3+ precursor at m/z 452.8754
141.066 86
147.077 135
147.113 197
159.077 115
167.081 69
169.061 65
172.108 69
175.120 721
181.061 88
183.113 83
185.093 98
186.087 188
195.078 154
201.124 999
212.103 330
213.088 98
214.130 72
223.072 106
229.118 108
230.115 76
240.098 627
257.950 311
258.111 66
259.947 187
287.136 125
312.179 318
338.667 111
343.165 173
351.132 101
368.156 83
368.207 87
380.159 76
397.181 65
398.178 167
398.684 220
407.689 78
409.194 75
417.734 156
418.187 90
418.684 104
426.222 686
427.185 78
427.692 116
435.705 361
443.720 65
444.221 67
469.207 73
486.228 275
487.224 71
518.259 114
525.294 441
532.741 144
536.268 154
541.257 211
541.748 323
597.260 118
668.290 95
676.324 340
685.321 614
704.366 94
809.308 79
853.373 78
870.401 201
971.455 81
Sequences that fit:
1. EQQTGQC(+57.02)VNHR, high, 99%
PTMs: carbamidomethylation on C7
Monoisotopic mass: 1355.6000 Da
Precursor error: +3.2 ppm
Share of listed intensity explained: 53%
Bond coverage: 8 of 10
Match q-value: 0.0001
Order not shown by the fragments: E1-Q2, G5-Q6
Peak identities:
y1: 175.120
y2: 312.179
y3: 426.222
y4: 525.294
y5: 685.321
y5++: 343.165
y7: 870.401
y7++: 435.705
y8: 971.455
y8++: 486.228
b2: 258.111
y3-NH3: 409.194
y5-NH3: 668.290
y6-NH3++: 398.684
y7-NH3: 853.373
y9-H2O++: 541.257
y9-NH3++: 541.748
b2-H2O: 240.098
b3-H2O: 368.156
b4-H2O: 469.207
a2: 230.115
int(TG-H2O): 141.066
int(TG): 159.077
int(GQ): 186.087
int(QTG): 287.136

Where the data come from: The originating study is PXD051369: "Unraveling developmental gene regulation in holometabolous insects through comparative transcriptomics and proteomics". The biological material was derived from Bombyx mori. Sample conditions: material: whole animal; time: pupa, day 3 post-pupation; stage: pupa. Proteolysis: trypsin. Data were collected with HCD fragmentation on Orbitrap Exploris 480.